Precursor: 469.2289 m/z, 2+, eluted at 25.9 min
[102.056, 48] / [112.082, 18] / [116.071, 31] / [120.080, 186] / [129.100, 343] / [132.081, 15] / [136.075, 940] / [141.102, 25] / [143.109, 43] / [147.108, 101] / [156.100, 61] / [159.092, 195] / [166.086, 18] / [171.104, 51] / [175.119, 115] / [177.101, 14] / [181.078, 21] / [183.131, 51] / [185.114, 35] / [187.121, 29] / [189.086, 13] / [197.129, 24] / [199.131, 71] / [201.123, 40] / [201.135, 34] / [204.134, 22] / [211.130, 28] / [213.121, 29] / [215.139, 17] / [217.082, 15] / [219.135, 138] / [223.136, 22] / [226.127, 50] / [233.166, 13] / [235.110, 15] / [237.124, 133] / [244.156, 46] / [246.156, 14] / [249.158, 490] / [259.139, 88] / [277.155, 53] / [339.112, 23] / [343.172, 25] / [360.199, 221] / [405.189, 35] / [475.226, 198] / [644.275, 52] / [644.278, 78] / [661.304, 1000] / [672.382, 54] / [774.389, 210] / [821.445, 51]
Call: YLWDNAR
Reliability: very high
Modifications: none
Molecular formula: C43H60N12O12
Precursor error: -2.3 ppm
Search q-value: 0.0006
Observed mass: 936.443 Da
Residues whose order the peaks leave open: none
Peaks accounted for: 175.119 y1+ | 246.156 y2+ | 360.199 y3+ | 475.226 y4+ | 661.304 y5+ | 774.389 y6+ | 277.155 b2+ | 343.172 y3-NH3+ | 644.278 y5-NH3+ | 249.158 a2+ | 136.075 Y immonium | 159.092 W immonium

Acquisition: Proteins were cut into peptides with trypsin.